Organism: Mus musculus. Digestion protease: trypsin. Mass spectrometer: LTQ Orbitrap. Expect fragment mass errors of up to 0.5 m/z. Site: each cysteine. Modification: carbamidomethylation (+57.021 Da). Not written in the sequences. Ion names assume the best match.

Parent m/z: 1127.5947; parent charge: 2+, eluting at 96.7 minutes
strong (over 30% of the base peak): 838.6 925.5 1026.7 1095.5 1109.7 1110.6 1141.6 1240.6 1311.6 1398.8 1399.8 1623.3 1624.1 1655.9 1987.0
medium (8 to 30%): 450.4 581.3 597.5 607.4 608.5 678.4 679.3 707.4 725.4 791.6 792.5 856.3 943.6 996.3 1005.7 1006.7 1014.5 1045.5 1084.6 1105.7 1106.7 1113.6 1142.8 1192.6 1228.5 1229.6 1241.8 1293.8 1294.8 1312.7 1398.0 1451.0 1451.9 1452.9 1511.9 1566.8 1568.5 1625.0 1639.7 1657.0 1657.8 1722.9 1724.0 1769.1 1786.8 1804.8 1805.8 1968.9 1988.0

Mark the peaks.
y(4) 450.4, b(6)-H2O 581.3, y(5) 597.5, b(8)-H2O 725.4, y(7) 838.6, b(9) 856.3, y(8) 925.5, b(10) 943.6, b(11) 1014.5, y(9) 1026.7, b(12)-H2O 1095.5, b(12) 1113.6, y(10) 1141.6, b(13) 1228.5, y(11) 1240.6, y(11) 13C 1241.8, y(12)-H2O 1293.8, y(12)-H2O 13C 1294.8, y(12) 1311.6, y(12) 13C 1312.7, y(13) 1398.8, y(13) 13C 1399.8, y(14) 1511.9, b(17)-H2O 1639.7, y(16) 1655.9, y(16) 13C 1657.0, y(17) 1769.1, b(18)-H2O 1786.8, b(18) 1804.8, b(18) 13C 1805.8, b(20)-H2O 1987.0, b(20)-H2O 13C 1988.0

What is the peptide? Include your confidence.
* EGALDLSGLSAVDTSQLFSIPK(+6), probability 99%